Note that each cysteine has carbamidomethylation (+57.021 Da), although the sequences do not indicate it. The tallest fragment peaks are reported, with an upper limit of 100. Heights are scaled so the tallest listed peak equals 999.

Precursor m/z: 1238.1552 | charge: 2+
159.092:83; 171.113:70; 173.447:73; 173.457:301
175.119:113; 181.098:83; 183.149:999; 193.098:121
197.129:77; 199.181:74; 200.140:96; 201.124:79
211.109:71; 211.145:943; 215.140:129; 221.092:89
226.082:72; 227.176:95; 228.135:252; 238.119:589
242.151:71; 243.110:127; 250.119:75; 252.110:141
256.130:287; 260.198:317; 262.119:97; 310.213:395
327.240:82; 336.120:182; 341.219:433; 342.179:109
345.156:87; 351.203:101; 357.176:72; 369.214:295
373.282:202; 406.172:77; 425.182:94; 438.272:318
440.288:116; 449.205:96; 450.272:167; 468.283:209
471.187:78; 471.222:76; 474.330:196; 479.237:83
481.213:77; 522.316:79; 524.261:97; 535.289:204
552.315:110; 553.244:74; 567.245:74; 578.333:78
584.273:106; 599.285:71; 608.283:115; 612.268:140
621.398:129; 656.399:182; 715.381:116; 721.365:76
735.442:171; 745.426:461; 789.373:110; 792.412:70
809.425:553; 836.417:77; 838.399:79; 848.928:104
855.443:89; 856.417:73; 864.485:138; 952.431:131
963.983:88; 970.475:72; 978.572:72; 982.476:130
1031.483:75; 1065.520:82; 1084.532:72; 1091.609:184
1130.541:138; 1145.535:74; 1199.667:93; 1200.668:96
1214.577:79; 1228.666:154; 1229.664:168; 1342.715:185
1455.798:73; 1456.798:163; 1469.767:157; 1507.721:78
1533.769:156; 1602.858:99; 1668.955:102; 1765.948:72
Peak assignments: a3+ (228.14), b3-H2O+ (238.12), b3+ (256.13), y2+ (260.20), int PIV (310.21), a4+ (341.22), int VQN (342.18), b4-H2O+ (351.20), int NIE (357.18), b4+ (369.21), y3+ (373.28), int QNY (406.17), int NYF (425.18), int PIVQ (438.27), a5+ (440.29), b5-H2O+ (450.27), b5+ (468.28), int NIEN (471.22), y4+ (474.33), int LNHN (479.24), int PIVQN (552.32), int QNYF (553.24), b6-H2O+ (578.33), y5+ (621.40), int PIVQNY (715.38), y6+ (735.44), b8-H2O+ (855.44), b8-NH3+ (856.42), y7+ (864.49), y9+ (1091.61), y10+ (1228.67), y10+ 13C (1229.66), y11+ (1342.72), y12+ (1455.80), y13+ (1602.86)
Suggested sequence: GTPIVQNYFLNHNIENFTLLK 0.99
PTMs: none
Chemical formula: C115H175N29O32
Monoisotopic mass: 2474.2958 Da
Share of listed intensity explained: 40%
Cleavages seen: 14 of 20
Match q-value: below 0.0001
Precursor neutral mass: 2474.296 Da

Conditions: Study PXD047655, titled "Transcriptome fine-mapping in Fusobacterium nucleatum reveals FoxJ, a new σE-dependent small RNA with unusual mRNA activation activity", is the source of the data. In terms of species, the sample is from Fusobacterium nucleatum subsp. nucleatum ATCC 23726. Conditions of this sample: strain: ATCC 23726; material: cells; genome: NZ_CP028109.1. The sample was digested using trypsin. MS2 spectra: HCD, acquired on Orbitrap Fusion.